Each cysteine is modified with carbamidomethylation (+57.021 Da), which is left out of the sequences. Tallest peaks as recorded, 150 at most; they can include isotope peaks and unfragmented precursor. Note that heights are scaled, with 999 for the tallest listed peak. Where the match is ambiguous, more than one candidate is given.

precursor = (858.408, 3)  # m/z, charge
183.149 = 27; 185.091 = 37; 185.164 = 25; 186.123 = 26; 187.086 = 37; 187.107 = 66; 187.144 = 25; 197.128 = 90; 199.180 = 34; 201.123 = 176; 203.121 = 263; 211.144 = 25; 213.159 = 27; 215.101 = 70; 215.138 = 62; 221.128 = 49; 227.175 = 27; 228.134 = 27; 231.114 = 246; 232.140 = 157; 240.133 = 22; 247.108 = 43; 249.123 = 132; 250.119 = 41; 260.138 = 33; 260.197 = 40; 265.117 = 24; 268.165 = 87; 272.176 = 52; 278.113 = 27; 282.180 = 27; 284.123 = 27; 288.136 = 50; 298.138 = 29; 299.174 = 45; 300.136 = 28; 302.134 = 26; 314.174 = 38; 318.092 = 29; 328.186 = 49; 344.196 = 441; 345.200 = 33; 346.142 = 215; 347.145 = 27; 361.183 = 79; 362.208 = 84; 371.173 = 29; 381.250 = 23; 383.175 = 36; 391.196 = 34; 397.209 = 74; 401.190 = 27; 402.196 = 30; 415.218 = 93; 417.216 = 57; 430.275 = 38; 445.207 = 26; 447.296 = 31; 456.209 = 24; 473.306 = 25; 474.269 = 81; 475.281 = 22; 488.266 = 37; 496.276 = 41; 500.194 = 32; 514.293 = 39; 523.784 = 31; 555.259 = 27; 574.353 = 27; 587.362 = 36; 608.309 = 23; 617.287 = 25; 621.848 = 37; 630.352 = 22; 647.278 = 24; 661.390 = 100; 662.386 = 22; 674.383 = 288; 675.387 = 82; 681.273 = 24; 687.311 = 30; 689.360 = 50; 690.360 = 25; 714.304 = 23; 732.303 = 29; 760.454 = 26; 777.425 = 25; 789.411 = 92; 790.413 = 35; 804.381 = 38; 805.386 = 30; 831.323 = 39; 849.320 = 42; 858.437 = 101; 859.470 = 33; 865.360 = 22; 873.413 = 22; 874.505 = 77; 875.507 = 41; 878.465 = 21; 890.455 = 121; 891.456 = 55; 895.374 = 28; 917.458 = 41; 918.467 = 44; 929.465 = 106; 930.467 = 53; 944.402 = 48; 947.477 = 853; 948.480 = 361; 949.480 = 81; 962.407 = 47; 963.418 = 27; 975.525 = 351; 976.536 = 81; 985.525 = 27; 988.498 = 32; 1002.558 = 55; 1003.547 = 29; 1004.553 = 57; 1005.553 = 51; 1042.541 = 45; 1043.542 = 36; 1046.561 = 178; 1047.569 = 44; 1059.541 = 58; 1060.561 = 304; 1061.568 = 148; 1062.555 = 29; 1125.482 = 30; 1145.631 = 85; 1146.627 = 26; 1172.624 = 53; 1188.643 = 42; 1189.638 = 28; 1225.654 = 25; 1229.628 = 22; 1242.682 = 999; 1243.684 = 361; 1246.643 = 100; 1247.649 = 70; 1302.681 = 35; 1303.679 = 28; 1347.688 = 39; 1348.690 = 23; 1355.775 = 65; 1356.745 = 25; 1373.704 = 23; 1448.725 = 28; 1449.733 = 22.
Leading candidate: MVDVSDDSLYTTWIGTDSLLEGR, probability 99%
Modified residues: none
Calculated mass: 2572.2003 Da
Share of listed intensity explained: 40%
Cleavages seen: 17 of 22
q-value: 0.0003
Precursor neutral mass: 2572.202 Da
Residues whose order the peaks leave open: M1-V2, S5-D6, D7-S8, S18-L19, G22-R23
Peak identities: 232.140 is y(2); 361.183 is y(3); 474.269 is y(4); 674.383 is y(6); 789.411 is y(7); 890.455 is y(8); 947.477 is y(9); 1060.561 is y(10); 1246.643 is y(11); 1347.688 is y(12); 1448.725 is y(13); 231.114 is b(2); 346.142 is b(3); 445.207 is b(4); 647.278 is b(6); 849.320 is b(8); 962.407 is b(9); 1125.482 is b(10); 873.413 is y(8)-NH3; 929.465 is y(9)-H2O; 1042.541 is y(10)-H2O; 1229.628 is y(11)-NH3; 831.323 is b(8)-H2O; 944.402 is b(9)-H2O; 203.121 is a(2); 417.216 is a(4); 284.123 is int(DVS-H2O); 302.134 is int(DVS); 318.092 is int(SDD); 347.145 is b(3) isotope; 675.387 is y(6) isotope; 790.413 is y(7) isotope; 891.456 is y(8) isotope; 930.467 is y(9)-H2O isotope; 948.480 is y(9) isotope; 949.480 is y(9) 2nd isotope; 963.418 is b(9) isotope; 1043.542 is y(10)-H2O isotope; 1061.568 is y(10) isotope; 1247.649 is y(11) isotope; 1348.690 is y(12) isotope; 1449.733 is y(13) isotope

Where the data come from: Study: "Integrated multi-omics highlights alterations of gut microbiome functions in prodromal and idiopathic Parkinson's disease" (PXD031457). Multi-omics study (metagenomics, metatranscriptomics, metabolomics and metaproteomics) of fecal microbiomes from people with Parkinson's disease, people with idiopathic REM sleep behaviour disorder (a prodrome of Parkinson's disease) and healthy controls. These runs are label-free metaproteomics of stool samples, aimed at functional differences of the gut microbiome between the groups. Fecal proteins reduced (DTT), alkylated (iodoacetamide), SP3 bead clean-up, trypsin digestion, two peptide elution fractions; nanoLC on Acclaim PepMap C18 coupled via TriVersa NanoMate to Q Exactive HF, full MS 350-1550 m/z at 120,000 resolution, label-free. Recorded for this sample: organism: human gut metagenome; material: feces. Digestion was done with trypsin. Instrument for these spectra: Q Exactive HF.